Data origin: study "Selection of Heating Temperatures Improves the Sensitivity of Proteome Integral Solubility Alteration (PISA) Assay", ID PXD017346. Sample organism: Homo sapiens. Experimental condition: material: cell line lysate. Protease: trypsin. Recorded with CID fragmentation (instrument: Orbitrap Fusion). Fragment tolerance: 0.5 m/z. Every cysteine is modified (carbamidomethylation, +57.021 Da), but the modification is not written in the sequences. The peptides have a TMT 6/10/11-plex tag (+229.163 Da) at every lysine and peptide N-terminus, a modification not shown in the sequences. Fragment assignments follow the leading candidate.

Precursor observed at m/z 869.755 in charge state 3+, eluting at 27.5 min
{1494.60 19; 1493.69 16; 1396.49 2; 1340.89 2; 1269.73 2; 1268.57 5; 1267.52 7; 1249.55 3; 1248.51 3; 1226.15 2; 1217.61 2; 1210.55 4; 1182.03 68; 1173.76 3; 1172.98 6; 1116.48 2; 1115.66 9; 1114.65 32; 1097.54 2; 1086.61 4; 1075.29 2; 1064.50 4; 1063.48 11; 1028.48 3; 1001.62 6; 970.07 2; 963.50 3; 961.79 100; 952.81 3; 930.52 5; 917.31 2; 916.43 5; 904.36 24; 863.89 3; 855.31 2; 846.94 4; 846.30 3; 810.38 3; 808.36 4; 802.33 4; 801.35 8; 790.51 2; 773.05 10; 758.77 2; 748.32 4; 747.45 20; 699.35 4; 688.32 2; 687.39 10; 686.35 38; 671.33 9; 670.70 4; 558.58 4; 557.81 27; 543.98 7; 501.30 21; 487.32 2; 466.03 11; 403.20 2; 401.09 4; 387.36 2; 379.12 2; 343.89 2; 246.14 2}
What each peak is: y2 246.14 | y6 686.35 | y6(2+) 343.89 | y7 801.35 | y8 916.43 | y9 1063.48 | y10 1210.55 | y11 1267.52 | y12 1396.49 | y13 1493.69 | y13(2+) 747.45 | b6 930.52 | b6(2+) 466.03 | b7 1001.62 | b7(2+) 501.30 | b8 1114.65 | b8(2+) 557.81 | b10(2+) 671.33 | b12(2+) 773.05 | b15(2+) 961.79 | b19(2+) 1182.03 | b8-17 1097.54 | a2 487.32 | a8 1086.61 | y16(2+) or b14(2+) 904.36 | y6 M+1 687.39 | y7 M+1 802.33 | y8 M+1 917.31 | y9 M+1 1064.50 | b8 M+1 1115.66 | y11 M+1 1268.57
Call: RENTAEALPEGFFDDPEVDAR
Estimated probability: 99%
Lower-ranked matches: none
Chemical formula: C110[13C]4H172N29[15N]O40
Monoisotopic mass: 2606.2452 Da
Protein match: Zinc finger protein 830 (ZNF830, Q96NB3)
Taxon: Homo sapiens
Neutral mass: 2606.243 Da
Residues the ladder does not order: R1-E6, P16-D19, A20-R21